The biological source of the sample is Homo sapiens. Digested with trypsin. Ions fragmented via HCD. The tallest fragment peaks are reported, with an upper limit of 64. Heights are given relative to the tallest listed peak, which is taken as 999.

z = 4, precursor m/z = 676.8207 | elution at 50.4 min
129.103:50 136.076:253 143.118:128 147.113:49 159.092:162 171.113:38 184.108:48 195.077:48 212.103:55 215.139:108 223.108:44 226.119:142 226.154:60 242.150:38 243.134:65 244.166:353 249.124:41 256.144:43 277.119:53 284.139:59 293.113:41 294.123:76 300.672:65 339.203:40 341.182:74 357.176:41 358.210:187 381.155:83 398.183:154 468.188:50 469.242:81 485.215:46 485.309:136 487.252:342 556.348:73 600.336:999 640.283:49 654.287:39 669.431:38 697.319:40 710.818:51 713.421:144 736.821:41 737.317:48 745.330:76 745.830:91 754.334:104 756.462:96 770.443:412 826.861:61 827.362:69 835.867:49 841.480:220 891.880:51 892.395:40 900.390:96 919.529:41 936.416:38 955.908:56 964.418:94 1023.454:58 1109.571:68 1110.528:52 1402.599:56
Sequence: NPWSMDENLM(+15.99)HISYEAGILENPK, about even; or NPWSM(+15.99)DENLMHISYEAGILENPK, less likely
The peaks do not settle the modification site.
Source protein: Argininosuccinate synthase (ASS1, P00966); Position in protein: 177-199; Organism: Homo sapiens
Peaks accounted for for the first candidate:
129.103 50 y1-H2O
136.076 253 immonium Y
143.118 128 int. GI-CO
147.113 49 y1
159.092 162 immonium W
171.113 38 int. GI
184.108 48 a2
195.077 48 b2-NH3
212.103 55 b2
215.139 108 int. LE-CO
223.108 44 ?
226.119 142 ?
226.154 60 y2-H2O
242.150 38 int. AGI
243.134 65 int. LE
244.166 353 y2
249.124 41 ?
256.144 43 int. PW-CO
277.119 53 ?
284.139 59 int. PW
293.113 41 int. YE
294.123 76 ?
300.672 65 y5^2
339.203 40 ?
341.182 74 y3-NH3
357.176 41 int. ENL
358.210 187 y3
381.155 83 b3-NH3
398.183 154 b3
468.188 50 b4-NH3
469.242 81 y4-H2O
485.215 46 b4
485.309 136 ?
487.252 342 y4
556.348 73 ?
600.336 999 y5
640.283 49 ?
654.287 39 ?
669.431 38 ?
697.319 40 ?
710.818 51 ?
713.421 144 y6
736.821 41 ?
737.317 48 ?
745.330 76 ?
745.830 91 ?
754.334 104 ?
756.462 96 ?
770.443 412 y7
826.861 61 ?
827.362 69 ?
835.867 49 ?
841.480 220 y8
891.880 51 ?
892.395 40 ?
900.390 96 ?
919.529 41 ?
936.416 38 ?
955.908 56 ?
964.418 94 ?
1023.454 58 ?
1109.571 68 ?
1110.528 52 y19^2
1402.599 56 ?